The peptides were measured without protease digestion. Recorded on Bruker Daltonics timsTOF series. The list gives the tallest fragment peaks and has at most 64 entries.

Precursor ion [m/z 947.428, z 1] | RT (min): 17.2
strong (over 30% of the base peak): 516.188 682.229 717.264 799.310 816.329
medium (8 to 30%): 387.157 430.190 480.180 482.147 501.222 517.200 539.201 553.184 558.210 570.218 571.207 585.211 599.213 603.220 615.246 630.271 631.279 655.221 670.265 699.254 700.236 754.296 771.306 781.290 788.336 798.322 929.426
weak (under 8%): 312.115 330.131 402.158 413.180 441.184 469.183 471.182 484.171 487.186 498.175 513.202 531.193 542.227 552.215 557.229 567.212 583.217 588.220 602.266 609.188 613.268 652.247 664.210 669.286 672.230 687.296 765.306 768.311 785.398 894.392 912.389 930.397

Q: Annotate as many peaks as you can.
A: 516.19 (b5), 603.22 (b6 +S), 717.26 (b7 +N), 816.33 (b8 +V), 498.18 (b5-H2O), 585.21 (b6-H2O), 699.25 (b7-H2O), 700.24 (b7-NH3), 798.32 (b8-H2O), 799.31 (b8-NH3), 788.34 (a8), 930.40 (p-NH3), 312.12 (internal-EEA-H2O), 330.13 (internal-EEA), 402.16 (internal-AESN), 430.19 (internal-ESNV), 517.20 (b5 isotope)

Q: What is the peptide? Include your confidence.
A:
  GEEAESNVL (prob. 0.99)

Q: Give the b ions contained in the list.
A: b5, b6, b7 and b8.

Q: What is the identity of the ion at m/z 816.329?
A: It is b8 at m/z 816.329: the first 8 residues (GEEAESNV), charge 1+.

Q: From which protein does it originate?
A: Ran-binding protein 3 (RANBP3, Q9H6Z4), residues 394 to 402.